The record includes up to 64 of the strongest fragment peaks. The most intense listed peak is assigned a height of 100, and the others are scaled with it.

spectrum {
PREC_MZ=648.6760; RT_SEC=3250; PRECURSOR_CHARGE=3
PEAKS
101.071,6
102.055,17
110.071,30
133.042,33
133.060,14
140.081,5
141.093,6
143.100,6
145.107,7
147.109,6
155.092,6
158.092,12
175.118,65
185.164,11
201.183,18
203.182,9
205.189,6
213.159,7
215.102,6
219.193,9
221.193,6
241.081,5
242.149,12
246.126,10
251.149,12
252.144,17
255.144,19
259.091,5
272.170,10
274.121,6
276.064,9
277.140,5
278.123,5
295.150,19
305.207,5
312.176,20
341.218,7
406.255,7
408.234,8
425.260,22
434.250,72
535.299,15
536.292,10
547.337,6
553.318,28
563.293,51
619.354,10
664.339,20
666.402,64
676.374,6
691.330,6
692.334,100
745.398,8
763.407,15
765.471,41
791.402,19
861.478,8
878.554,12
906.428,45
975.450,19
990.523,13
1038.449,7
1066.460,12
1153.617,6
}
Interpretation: [+304.2054]-EEEVDC[+57.0215]LVLQLHR (prob. 99%)
Precursor error: -1.4 ppm | Cleavages seen: 12 of 12 | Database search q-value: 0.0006 | Protein match: MIF4G domain-containing protein (Mif4gd, Q6AXU7) | Measured neutral mass: 1943.006 Da
Identified fragments: 101.071 [imm Q], 102.055 [imm E], 110.071 [imm H], 133.042 [imm C(cam)], 158.092 [y1-NH3], 175.118 [y1], 185.164 [LV-CO internal], 213.159 [LV internal], 215.102 [VD internal], 241.081 [EE-H2O internal], 242.149 [LQ internal], 246.126 [C[+57.0215]L-CO internal], 251.149 [LH internal], 259.091 [EE internal], 274.121 [C[+57.0215]L internal], 276.064 [DC[+57.0215] internal], 295.150 [y2-NH3], 305.207 [intact tag], 312.176 [y2], 341.218 [VLQ internal], 406.255 [a1], 408.234 [y3-NH3], 425.260 [y3], 434.250 [b1], 535.299 [a2], 536.292 [y4-NH3], 553.318 [y4], 563.293 [b2], 664.339 [a3], 666.402 [y5], 692.334 [b3], 765.471 [y6], 791.402 [b4], 878.554 [y7], 906.428 [b5], 1066.460 [b6], 1153.617 [y9]
Another precursor seems to contribute: [+304.2054]-ELESLFPR (2+), giving 272.170 [y2], 547.337 [b2], 619.354 [y5], 676.374 [b3], 763.407 [b4], 861.478 [y7]

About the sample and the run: Sampled organism(s): Rattus rattus. Experimental condition: material: INS-1E insulinoma cells; strain: INS-1E. The protein sample was treated with trypsin for digestion. MS/MS on LTQ Orbitrap Velos, fragmentation by HCD.